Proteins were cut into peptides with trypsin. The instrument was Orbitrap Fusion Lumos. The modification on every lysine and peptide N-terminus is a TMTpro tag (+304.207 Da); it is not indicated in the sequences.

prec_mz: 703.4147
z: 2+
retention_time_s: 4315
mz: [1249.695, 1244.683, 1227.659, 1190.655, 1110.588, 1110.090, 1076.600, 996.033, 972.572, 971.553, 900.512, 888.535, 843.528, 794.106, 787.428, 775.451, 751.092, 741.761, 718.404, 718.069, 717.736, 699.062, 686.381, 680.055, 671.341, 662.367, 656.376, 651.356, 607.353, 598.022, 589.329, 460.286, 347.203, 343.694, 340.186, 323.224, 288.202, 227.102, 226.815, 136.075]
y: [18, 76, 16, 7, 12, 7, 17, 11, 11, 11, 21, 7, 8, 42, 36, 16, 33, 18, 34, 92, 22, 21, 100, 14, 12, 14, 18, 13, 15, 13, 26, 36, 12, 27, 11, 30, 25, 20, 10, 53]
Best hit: EEVLLTEIR, fairly confident
Modifications: only the fixed ones | Formula: C56[13C]7H109N13[15N]2O20 | Theoretical neutral mass: 1404.8149 Da | Precursor mass error: -0.0 ppm | Share of listed intensity explained: 8% | Cleavages seen: 6 of 8 | Observed mass: 1404.815 Da | Order not shown by the fragments: T6-E7, I8-R9
Fragment assignments: 288.202 y2; 775.451 b4; 662.367 b3; 972.572 y8; 843.528 y7; 888.535 b5